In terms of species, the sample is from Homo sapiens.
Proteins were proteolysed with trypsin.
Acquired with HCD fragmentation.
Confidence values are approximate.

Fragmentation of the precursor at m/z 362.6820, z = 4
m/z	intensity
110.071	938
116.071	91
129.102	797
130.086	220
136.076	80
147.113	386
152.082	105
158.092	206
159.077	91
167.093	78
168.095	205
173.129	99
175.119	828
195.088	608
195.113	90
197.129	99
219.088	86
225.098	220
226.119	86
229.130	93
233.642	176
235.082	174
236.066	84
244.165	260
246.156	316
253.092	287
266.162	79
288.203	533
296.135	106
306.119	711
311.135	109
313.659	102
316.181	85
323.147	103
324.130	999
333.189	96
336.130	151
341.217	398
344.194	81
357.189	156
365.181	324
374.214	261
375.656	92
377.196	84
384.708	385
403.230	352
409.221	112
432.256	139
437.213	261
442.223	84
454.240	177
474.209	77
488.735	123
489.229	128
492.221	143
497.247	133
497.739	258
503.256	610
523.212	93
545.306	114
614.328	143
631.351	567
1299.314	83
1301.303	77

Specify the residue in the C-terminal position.
Arginine, i.e. R.

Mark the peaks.
175.119 [y1], 246.156 [y2], 374.214 [y3], 503.256 [y4], 631.351 [y5], 316.181 [y5 2+], 384.708 [y6 2+], 442.223 [y7 2+], 195.088 [b2], 324.130 [b3], 437.213 [b4], 158.092 [y1-NH3], 229.130 [y2-NH3], 357.189 [y3-NH3], 614.328 [y5-NH3], 497.247 [y8-H2O 2+], 497.739 [y8-NH3 2+], 306.119 [b3-H2O], 167.093 [a2], 296.135 [a3], 409.221 [a4], 225.098 [DH-CO internal], 253.092 [DH internal], 266.162 [HK internal], 110.071 [immonium H]

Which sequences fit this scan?
HGELQDHKEQAR (almost certain)